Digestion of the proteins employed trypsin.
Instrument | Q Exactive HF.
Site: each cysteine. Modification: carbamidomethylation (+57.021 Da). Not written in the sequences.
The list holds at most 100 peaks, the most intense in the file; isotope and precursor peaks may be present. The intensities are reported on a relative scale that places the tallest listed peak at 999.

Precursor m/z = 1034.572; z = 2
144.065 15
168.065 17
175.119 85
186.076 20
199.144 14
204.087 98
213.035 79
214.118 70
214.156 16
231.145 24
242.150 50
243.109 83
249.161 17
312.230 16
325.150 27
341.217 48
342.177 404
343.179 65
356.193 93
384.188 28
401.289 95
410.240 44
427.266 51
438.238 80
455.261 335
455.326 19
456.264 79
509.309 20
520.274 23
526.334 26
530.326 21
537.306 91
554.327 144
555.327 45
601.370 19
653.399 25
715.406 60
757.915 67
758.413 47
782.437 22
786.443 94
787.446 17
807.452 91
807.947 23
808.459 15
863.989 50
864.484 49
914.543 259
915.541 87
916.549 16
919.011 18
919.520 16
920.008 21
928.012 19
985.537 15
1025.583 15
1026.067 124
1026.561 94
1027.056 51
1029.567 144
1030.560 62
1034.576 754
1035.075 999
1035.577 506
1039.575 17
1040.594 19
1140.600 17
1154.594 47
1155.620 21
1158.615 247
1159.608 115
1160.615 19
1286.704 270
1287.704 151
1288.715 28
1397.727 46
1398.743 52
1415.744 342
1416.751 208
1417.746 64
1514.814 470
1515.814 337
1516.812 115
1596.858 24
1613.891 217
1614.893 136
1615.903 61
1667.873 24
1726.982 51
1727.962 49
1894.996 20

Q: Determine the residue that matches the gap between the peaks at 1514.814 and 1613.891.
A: The two peaks differ by 99.077; this matches valine (V), residue mass 99.068.

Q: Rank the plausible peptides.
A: VNQLVVEKEDKANAELLR, 0.99

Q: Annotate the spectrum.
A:
ion	m/z
y1	175.12
y3	401.29
y4	530.33
y5	601.37
y6	715.41
y7	786.44
y8	914.54
y9	1029.57
y10	1158.62
y11	1286.70
y12	1415.74
y13	1514.81
y13^2+	757.92
y14	1613.89
y14^2+	807.45
y15	1726.98
y15^2+	863.99
y16^2+	928.01
b2	214.12
b3	342.18
b4	455.26
b5	554.33
b6	653.40
b7	782.44
b9	1039.58
b10	1154.59
b15	1667.87
y10-18	1140.60
y12-18	1397.73
y12-17	1398.74
y14-17	1596.86
y16-18^2+	919.01
b3-17	325.15
b4-17	438.24
b5-17	537.31
a4	427.27
a5	526.33
precursor-18^2+	1025.58
precursor-17^2+	1026.07
precursor^2+	1034.58
int. VV	199.14
int. QL-28	214.16
int. QL	242.15
int. NQ	243.11
int. LVV	312.23
int. QLV	341.22
int. NQL	356.19
b3 isotope	343.18
b4 isotope	456.26
b5 isotope	555.33
y13^2+ isotope	758.41
y7 isotope	787.45
y14^2+ isotope	807.95
y15^2+ isotope	864.48
y8 isotope	915.54
y8 2nd isotope	916.55
y16-18^2+ isotope	919.52
precursor-17^2+ isotope	1026.56
precursor-17^2+ 2nd isotope	1027.06
precursor^2+ isotope	1035.08
precursor^2+ 2nd isotope	1035.58
y10 isotope	1159.61
y10 2nd isotope	1160.62
y11 isotope	1287.70
y11 2nd isotope	1288.72
y12 isotope	1416.75
y12 2nd isotope	1417.75
y13 isotope	1515.81
y13 2nd isotope	1516.81
y14 isotope	1614.89
y14 2nd isotope	1615.90